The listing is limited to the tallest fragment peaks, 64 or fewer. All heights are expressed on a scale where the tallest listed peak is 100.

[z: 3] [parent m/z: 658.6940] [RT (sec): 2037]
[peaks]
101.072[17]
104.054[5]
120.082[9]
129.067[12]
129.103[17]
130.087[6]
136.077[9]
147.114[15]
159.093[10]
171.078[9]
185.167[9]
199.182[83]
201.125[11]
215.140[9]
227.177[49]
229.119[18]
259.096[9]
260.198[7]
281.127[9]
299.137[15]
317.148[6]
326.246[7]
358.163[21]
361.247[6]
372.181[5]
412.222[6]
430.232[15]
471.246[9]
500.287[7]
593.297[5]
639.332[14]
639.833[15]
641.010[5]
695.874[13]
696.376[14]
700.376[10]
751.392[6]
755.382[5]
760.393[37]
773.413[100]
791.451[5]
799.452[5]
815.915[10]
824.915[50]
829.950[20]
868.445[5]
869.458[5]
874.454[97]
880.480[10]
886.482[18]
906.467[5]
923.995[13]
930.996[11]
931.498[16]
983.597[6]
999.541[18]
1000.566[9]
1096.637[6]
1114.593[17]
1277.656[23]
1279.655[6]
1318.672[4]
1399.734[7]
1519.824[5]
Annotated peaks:
y1 +K 147.114
y4 +PGE 430.232
y6 +RN 700.376
y7 +V 799.452
y8 +S 886.482
y9++ +L 500.287
y10 +D 1114.593
y11 +Y 1277.656
y11++ 639.332
y12++ +I 695.874
y13++ +E 760.393
y14++ +E 824.915
y15++ +V 874.454
y16++ +I 930.996
b2 +II 227.177
b3 +V 326.246
y1-H2O 129.103
y1-NH3 130.087
y4-H2O 412.222
y8-NH3 869.458
y13-H2O++ 751.392
y14-H2O++ 815.915
a2 199.182
int. LS 201.125
int. VE 229.119
int. EE 259.096
int. VEE 358.163
int. EEI 372.181
int. IVEE 471.246
immonium Y 136.077
y11++ isotope 639.833
y12++ isotope 696.376
y16++ isotope 931.498
Assignment: IIVEEIYDLSVRNPGEK (almost certain, 99%)
Monoisotopic mass: 1973.0470 Da | Precursor error: +6.7 ppm | Bond coverage: 13 of 16 | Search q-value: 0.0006 | Order not fixed by the main ion series: R12-N13, P14-E16

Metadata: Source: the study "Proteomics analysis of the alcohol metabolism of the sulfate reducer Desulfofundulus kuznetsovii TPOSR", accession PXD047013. Derived from Desulfofundulus sp. TPOSR. Conditions of this sample: strain: TPOSR (DSM 110707); genome: GCF_011393055.1; material: cells; treatment: methanol (20 mM) as electron donor; time: mid-exponential phase. The protease here was trypsin. Fragmentation by HCD; spectra measured on Orbitrap Exploris 480.